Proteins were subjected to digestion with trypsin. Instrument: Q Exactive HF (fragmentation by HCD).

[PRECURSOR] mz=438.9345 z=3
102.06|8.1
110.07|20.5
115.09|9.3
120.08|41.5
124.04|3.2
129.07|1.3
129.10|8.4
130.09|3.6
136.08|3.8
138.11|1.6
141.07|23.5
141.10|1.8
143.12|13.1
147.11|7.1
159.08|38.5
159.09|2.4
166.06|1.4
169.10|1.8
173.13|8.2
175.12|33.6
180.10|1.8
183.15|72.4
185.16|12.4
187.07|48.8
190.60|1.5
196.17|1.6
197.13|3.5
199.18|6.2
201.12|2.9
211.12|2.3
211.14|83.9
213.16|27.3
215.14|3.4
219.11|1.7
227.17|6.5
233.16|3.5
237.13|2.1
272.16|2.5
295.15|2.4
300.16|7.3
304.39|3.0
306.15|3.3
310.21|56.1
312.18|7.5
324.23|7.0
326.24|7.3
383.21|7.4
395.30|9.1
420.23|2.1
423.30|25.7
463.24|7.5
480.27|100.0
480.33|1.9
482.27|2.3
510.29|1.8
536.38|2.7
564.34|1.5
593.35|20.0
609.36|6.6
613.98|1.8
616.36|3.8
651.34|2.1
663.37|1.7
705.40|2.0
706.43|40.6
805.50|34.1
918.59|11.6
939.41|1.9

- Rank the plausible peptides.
  GEIPLVLIPAHR - 99%

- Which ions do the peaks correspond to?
  m/z 480.27: y4
m/z 211.14: int IP
m/z 183.15: int IP-CO
m/z 310.21: int PLV
m/z 187.07: b2
m/z 706.43: y6
m/z 159.08: a2
m/z 805.50: y7
m/z 175.12: y1
m/z 213.16: int LV
m/z 423.30: int IPLV
m/z 110.07: imm H
m/z 593.35: y5
m/z 185.16: int LV-CO
m/z 918.59: y8
m/z 102.06: imm E
m/z 463.24: y4-NH3
m/z 312.18: y2
m/z 383.21: y3
m/z 300.16: b3
m/z 326.24: int LVL
m/z 324.23: int IPL
m/z 609.36: b6
m/z 227.17: int LI
m/z 199.18: int LI-CO
m/z 306.15: int PAH
m/z 536.38: int PLVLI
m/z 272.16: a3
m/z 295.15: y2-NH3
m/z 169.10: int PA
m/z 510.29: b5
m/z 141.10: int PA-CO

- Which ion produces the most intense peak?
  m/z 480.27 is labelled y4, which refers to the last 4 residues (PAHR), charge 1+.

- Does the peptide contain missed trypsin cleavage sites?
  None present.